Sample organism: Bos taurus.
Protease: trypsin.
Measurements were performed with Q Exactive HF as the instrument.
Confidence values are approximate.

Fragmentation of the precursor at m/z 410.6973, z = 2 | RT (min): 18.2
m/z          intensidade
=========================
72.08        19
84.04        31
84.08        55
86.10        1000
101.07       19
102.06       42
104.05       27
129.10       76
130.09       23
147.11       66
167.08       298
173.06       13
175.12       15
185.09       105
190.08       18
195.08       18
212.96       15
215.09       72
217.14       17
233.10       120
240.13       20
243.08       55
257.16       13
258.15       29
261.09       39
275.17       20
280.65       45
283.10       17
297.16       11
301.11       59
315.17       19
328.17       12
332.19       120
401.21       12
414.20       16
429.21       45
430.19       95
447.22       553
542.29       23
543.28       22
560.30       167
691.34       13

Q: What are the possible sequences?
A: EMLN(+0.98)GQK
Probability correct: 0.99

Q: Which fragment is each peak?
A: 84.04 imm. E-H2O, 84.08 imm. K-NH3, 86.10 imm. L/I, 101.07 imm. Q, 102.06 a1, 104.05 imm. M, 129.10 y1-H2O, 130.09 y1-NH3, 147.11 y1, 173.06 int(N(+0.98)G), 233.10 a2, 243.08 b2-H2O, 257.16 y2-H2O, 258.15 y2-NH3, 261.09 b2, 275.17 y2, 280.65 y5^2, 301.11 int(N(+0.98)GQ), 315.17 y3-NH3, 332.19 y3, 414.20 int(LN(+0.98)GQ), 429.21 y4-H2O, 430.19 y4-NH3, 447.22 y4, 543.28 y5-NH3, 560.30 y5, 691.34 y6

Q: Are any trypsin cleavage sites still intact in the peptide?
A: Missed cleavages: none.

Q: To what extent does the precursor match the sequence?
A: The calculated m/z equals 410.6971; accordingly, the error equals +0.5 ppm.

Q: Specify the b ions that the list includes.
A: b2.

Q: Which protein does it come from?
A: Glycerol-3-phosphate dehydrogenase [NAD(+)], cytoplasmic (GPD1, Q5EA88), residues 290 to 296 (not unique: other genes encoding it, 1).